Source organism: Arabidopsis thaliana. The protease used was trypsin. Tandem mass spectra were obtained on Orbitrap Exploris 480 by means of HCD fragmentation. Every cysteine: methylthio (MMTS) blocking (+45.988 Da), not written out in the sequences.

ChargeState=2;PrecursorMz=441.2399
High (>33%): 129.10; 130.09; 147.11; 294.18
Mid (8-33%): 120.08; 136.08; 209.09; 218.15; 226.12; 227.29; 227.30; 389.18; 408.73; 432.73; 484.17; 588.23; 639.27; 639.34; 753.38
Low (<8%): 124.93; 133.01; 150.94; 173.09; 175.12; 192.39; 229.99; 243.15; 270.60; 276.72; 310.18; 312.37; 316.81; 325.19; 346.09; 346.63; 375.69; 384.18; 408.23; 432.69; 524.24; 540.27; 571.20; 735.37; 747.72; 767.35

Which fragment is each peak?
129.10  y1-18
130.09  y1-17
136.08  imm. Y
147.11  y1
226.12  b2-17
243.15  b2
310.18  y2
325.19  b3-17
432.73  p-17^2
540.27  y4
639.34  y5
735.37  b6
753.38  y6

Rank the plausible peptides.
1. KNVETYK, probability 0.98

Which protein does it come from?
Histone H2B.1 (At1g07790, Q9LQQ4), residues 56 to 62 (other genes whose proteins hold it: 4).

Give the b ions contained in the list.
b2 and b6.

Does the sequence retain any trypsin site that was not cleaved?
Number missed: 1, directly after K1.